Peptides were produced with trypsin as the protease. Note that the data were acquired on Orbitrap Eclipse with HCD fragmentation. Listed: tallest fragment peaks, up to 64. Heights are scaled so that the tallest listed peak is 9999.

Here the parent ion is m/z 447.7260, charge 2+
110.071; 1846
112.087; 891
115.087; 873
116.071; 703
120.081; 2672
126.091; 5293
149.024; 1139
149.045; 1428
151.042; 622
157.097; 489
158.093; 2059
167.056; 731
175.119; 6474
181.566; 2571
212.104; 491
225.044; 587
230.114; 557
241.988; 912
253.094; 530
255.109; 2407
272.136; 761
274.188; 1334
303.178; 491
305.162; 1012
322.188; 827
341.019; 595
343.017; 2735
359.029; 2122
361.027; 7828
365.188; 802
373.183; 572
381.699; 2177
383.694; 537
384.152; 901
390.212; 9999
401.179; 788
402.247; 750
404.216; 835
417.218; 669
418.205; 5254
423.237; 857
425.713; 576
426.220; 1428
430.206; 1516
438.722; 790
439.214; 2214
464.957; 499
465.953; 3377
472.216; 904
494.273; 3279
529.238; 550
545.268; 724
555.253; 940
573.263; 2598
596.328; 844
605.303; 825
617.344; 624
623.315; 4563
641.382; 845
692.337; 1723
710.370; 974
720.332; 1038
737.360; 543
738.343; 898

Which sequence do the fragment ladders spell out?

Neutral mass 893.437 Da (precursor m/z 447.7260, 2+).

With water plus a proton (19.018) as the starting point, the y ladder from the C-terminus reads:
y1 175.119: +156.101 = R
y2 322.188: +147.069 = F
y3 423.237: +101.049 = T
y4 494.273: +71.036 = A
y5 623.315: +129.042 = E
Between the last y ion and the whole peptide (MH+): 271.13 = possibly D + R

b ions read from the N-terminal end; the starting point is a proton (1.007):
b2 272.136: +271.129 = possibly D + R
b3 401.179: +129.043 = E
b4 472.216: +71.037 = A
b5 573.263: +101.047 = T
b6 720.332: +147.069 = F
Taking water and the last b ion from MH+ leaves 156.10 = R

The steps fix (271.129 Da)EATFR, where a mass stands for residues that they leave open.

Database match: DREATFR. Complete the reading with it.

The gap of 271.129 is DR, calculated 271.128.
The whole peptide comes to 893.436 Da, against 893.437 measured.

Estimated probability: 99%
Fragment ions:
* 112.087 = immonium R-NH3
* 120.081 = immonium F
* 158.093 = y1-NH3
* 175.119 = y1
* 255.109 = b2-NH3
* 272.136 = b2
* 305.162 = y2-NH3
* 322.188 = y2
* 373.183 = a3
* 381.699 = y6-NH3^2
* 384.152 = b3-NH3
* 390.212 = y6^2
* 401.179 = b3
* 423.237 = y3
* 438.722 = precursor-H2O^2
* 439.214 = precursor-NH3^2
* 472.216 = b4
* 494.273 = y4
* 545.268 = a5
* 555.253 = b5-H2O
* 573.263 = b5
* 605.303 = y5-H2O
* 623.315 = y5
* 692.337 = a6
* 720.332 = b6